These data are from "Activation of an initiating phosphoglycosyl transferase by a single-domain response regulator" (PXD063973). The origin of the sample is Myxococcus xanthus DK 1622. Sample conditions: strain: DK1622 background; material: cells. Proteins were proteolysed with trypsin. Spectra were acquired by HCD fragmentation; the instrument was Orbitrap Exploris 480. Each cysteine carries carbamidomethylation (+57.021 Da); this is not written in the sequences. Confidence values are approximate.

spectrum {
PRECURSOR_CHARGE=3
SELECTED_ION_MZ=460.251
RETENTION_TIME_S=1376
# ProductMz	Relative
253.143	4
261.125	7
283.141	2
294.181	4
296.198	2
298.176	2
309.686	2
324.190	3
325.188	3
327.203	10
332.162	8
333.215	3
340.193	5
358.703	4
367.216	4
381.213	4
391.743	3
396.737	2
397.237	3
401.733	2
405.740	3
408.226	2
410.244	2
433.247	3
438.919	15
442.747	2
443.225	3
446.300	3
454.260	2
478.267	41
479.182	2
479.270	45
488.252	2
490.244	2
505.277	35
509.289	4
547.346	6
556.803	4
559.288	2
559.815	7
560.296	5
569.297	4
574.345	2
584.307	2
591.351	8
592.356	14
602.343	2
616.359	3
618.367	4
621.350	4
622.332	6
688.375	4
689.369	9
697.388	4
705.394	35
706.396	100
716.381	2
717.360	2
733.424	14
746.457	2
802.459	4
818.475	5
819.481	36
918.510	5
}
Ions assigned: 294.181 = y2, 408.226 = y3, 505.277 = y4, 253.143 = y4^2, 618.367 = y5, 309.686 = y5^2, 746.457 = y6, 918.510 = y8, 509.289 = y9^2, 559.815 = y10^2, 616.359 = y11^2, 261.125 = b2, 488.252 = y4-NH3, 298.176 = b3-CH4SO, 443.225 = b4-H2O, 569.297 = b6-CH4SO, 697.388 = b7-CH4SO, 438.919 = parent-CH4SO^3
Sequences that fit:
#1 M[+15.9949]LTVGDKIPNFK (confidence 99%)
PTMs: oxidation on M1
From protein: Alkyl hydroperoxide reductase C (ahpC, Q1DC07)
Organism: Myxococcus xanthus
Residues whose order the peaks leave open: G5-D6, F11-K12
Probably co-isolated: VLNLPYAK [z=2] - 327.203 = b3, 381.213 = y3, 478.267 = y4, 591.351 = y5, 705.394 = y6, 818.475 = y7